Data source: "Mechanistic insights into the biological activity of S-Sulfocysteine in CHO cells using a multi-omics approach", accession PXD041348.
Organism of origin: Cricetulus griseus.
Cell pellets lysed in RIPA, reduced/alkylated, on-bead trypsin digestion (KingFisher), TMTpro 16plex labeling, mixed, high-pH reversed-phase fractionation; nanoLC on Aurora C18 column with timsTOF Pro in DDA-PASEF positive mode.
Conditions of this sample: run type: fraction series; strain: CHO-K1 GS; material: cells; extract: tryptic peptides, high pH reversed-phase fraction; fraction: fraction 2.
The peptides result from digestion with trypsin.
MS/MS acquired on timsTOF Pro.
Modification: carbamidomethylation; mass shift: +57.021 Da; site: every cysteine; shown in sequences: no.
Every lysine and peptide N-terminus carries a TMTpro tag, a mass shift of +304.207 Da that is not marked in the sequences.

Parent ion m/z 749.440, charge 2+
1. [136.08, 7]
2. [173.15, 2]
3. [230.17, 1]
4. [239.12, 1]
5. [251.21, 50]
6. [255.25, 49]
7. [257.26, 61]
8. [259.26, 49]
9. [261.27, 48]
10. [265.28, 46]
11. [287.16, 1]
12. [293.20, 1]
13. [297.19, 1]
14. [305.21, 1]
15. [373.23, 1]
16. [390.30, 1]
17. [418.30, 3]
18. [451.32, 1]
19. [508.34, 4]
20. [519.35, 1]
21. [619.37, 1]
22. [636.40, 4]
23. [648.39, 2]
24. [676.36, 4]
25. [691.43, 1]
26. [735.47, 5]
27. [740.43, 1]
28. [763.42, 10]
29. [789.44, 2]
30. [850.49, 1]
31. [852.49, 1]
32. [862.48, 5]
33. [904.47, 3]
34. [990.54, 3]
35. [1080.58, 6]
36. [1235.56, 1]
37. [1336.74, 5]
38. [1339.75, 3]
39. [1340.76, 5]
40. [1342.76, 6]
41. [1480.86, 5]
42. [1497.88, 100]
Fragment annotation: y1+ +K (451.32), y2+ +G (508.34), y3+ +Q (636.40), y4+ +V (735.47), y5+ +D (850.49), y7+ +TE (1080.58), b1+ +I (418.30), b2+ +T (519.35), b3+ +E (648.39), b4+ +D (763.42), b5+ +V (862.48), b6+ +Q (990.54), y3-NH3+ (619.37), a1+ (390.30), prec-H2O++ (740.43), prec+ (1497.88), intact tag (305.21)
Assignment: ITEDVQGK (confidence 90%)
Modified residues: only the fixed ones
Monoisotopic mass: 1496.8696 Da
Matched intensity: 30%
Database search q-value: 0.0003
Protein match: Small ribosomal subunit protein eS1 (RPS3A, A0A8C2MDS0)
Protein positions: 91-98
Species: Cricetulus griseus
Residues whose order the peaks leave open: none